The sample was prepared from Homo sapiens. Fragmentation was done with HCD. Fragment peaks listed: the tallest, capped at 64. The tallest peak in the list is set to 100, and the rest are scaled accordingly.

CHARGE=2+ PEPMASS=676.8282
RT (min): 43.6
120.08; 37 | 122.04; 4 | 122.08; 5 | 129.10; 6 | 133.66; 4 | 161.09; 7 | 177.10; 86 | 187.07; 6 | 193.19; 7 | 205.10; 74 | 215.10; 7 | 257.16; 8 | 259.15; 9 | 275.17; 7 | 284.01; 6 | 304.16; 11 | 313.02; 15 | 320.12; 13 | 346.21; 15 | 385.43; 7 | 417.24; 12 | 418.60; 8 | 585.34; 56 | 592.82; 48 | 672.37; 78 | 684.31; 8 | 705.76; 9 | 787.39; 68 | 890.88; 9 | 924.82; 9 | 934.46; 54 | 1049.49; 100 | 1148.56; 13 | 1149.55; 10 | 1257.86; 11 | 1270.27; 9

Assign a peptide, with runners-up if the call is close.
GFVDFDSPAAAQK
Confidence in the match: secure

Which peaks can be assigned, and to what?
ion	m/z
imm F	120.08
y1-H2O	129.10
a2	177.10
b2	205.10
int. VD	215.10
y2-H2O	257.16
y2	275.17
b3	304.16
y3	346.21
y4	417.24
y6	585.34
y7	672.37
y8	787.39
y9	934.46
y10	1049.49
y11	1148.56